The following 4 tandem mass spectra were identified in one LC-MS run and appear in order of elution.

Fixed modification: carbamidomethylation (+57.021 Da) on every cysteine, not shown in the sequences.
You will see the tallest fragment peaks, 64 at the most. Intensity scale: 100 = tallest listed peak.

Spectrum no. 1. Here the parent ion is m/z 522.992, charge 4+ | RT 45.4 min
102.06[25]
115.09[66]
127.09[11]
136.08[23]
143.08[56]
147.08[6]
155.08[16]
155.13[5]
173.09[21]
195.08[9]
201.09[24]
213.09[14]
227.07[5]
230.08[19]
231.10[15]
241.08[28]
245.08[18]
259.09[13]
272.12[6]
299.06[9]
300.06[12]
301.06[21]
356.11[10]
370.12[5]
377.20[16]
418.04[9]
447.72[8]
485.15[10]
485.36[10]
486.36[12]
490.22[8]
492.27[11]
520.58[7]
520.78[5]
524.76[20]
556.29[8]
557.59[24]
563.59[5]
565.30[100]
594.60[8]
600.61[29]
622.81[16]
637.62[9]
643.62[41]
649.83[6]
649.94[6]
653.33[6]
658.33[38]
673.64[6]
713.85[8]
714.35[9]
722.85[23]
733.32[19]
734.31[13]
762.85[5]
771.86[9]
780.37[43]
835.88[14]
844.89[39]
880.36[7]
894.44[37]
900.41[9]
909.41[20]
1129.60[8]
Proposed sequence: AAEEEDEADPKRQKTEN[Deamidated]GA
How sure: 95%
Alternatives: AAEEEDEADPKRQ[Deamidated]KTENGA - 5%
Mods: deamidation on N17
Calculated monoisotopic mass: 2087.9243 Da
Bonds covered: 9 of 18
From protein: Parathymosin (PTMS, P20962)
Precursor neutral mass: 2087.939 Da
Annotated peaks for the leading candidate: 565.30 = y10++, 115.09 = a2, 143.08 = b2, 780.37 = y14++, 844.89 = y15++, 658.33 = y12++, 241.08 = int(EE-H2O), 102.06 = imm E, 201.09 = int(AE), 722.85 = y13++, 173.09 = int(AE-CO), 909.41 = y16++, 245.08 = y3-NH3, 377.20 = y10+++, 622.81 = y11++, 231.10 = int(TE), 213.09 = int(DP), 835.88 = y15-H2O++, 259.09 = int(EE), 714.35 = y13-H2O++ M+1, 771.86 = y14-NH3++, 900.41 = y16-H2O++, 556.29 = y10-H2O++, 713.85 = y13-H2O++, 1129.60 = y10, 520.58 = y14+++, 147.08 = y2, 272.12 = b3, 563.59 = y15+++

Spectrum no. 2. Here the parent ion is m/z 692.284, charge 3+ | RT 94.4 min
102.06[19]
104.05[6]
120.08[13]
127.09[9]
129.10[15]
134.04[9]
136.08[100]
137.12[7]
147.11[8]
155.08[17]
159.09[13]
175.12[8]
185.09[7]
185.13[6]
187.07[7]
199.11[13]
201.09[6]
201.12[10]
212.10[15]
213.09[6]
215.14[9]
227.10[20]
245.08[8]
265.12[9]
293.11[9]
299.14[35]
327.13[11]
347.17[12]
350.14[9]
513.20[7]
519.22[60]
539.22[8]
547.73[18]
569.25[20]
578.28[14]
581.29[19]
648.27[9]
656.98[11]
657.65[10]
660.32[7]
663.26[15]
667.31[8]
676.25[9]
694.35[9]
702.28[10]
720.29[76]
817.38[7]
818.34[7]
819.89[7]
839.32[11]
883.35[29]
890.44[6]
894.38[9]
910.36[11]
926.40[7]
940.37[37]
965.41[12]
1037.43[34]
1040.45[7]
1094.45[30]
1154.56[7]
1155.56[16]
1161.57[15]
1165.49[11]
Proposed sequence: YYEGYYAAGPGYGGRNDSD
How sure: 99%
Mods: none
Calculated monoisotopic mass: 2073.8341 Da
Bonds covered: 12 of 18
From protein: Lipoma-preferred partner (LPP, Q93052)
Precursor neutral mass: 2073.830 Da
Annotated peaks: 136.08 = imm Y, 720.29 = y7, 519.22 = y10++, 940.37 = y9, 299.14 = a2, 1037.43 = y10, 1094.45 = y11, 883.35 = y8, 102.06 = imm E, 547.73 = y11++, 155.08 = int(GP), 663.26 = y6, 212.10 = int(GPG), 327.13 = b2, 839.32 = b6, 1165.49 = y12, 910.36 = b7, 702.28 = y7-H2O, 293.11 = int(YE), 350.14 = int(YEG), 676.25 = b5, 265.12 = int(YE-CO), 127.09 = int(GP-CO), 134.04 = y1, 648.27 = a5, 539.22 = y11-NH3++, 187.07 = int(EG), 513.20 = b4

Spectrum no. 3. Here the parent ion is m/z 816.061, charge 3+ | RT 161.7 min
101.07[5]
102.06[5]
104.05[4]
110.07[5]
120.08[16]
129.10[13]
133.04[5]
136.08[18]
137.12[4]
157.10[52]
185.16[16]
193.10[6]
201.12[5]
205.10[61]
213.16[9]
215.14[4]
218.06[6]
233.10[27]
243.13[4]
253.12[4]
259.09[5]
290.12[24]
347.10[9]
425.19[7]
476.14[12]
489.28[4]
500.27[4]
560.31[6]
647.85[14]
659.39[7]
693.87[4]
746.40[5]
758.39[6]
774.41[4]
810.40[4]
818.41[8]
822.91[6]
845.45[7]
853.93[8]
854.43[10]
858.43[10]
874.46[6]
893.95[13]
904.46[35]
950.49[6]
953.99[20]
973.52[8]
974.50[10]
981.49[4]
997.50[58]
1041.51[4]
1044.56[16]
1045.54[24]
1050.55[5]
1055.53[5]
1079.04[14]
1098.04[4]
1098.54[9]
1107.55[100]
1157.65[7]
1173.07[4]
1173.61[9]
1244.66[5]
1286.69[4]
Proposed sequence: TMGYSVTAPEDTRRICELLFS
How sure: 99%
Mods: only the fixed ones
Calculated monoisotopic mass: 2445.1668 Da
Bonds covered: 10 of 20
From protein: Phosphomannomutase 2 (PMM2, O15305)
Precursor neutral mass: 2445.161 Da
Annotated peaks: 1107.55 = y19++, 205.10 = a2, 997.50 = y17++, 904.46 = y15++, 233.10 = b2, 290.12 = b3, 953.99 = y16++, 136.08 = imm Y, 120.08 = imm F, 1079.04 = y18++, 647.85 = y10++, 854.43 = y14++ M+1, 1098.54 = y19-H2O++, 853.93 = y14++, 818.41 = y13++, 102.06 = imm E, 201.12 = int(VT), 133.04 = imm C(cam), 243.13 = int(EL), 253.12 = y2, 1173.07 = y20++, 215.14 = int(EL-CO), 104.05 = imm M

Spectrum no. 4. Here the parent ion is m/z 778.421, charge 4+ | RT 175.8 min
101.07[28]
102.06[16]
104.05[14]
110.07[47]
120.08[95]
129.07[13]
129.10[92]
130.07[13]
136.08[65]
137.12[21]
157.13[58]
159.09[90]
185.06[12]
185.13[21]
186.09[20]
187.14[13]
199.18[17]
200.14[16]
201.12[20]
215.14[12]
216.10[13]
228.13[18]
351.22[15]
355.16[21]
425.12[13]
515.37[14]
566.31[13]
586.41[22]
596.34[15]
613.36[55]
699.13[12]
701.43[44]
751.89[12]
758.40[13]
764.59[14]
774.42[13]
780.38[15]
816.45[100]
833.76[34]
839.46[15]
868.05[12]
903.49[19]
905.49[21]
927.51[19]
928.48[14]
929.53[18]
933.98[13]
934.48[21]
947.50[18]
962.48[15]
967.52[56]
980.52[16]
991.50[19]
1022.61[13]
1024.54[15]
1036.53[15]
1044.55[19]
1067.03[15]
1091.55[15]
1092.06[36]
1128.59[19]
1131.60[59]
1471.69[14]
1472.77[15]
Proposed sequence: KGISLNPEQWSQLKEQISDIDDAVRKL
How sure: 90%
Mods: none
Calculated monoisotopic mass: 3109.6408 Da
Bonds covered: 11 of 26
From protein: Activated RNA polymerase II transcriptional coactivator p15 (SUB1, P53999)
Precursor neutral mass: 3109.655 Da
Annotated peaks: 816.45 = y7, 159.09 = imm W, 1131.60 = y10, 967.52 = b9, 613.36 = b6, 701.43 = y6, 101.07 = imm Q, 586.41 = y5, 934.48 = b16++ M+1, 355.16 = int(PEQ), 1044.55 = y9, 927.51 = y16-NH3++, 929.53 = y8, 200.14 = y3-NH3++, 102.06 = imm E, 1091.55 = b19++, 351.22 = y6++, 839.46 = b8, 596.34 = b6-NH3, 515.37 = y4, 933.98 = b16++, 566.31 = y10++

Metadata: The biological material was derived from Homo sapiens. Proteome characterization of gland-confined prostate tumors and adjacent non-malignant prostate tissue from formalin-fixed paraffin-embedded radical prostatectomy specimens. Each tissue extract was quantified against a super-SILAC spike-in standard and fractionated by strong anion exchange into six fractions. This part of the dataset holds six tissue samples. Ion dissociation was performed by HCD.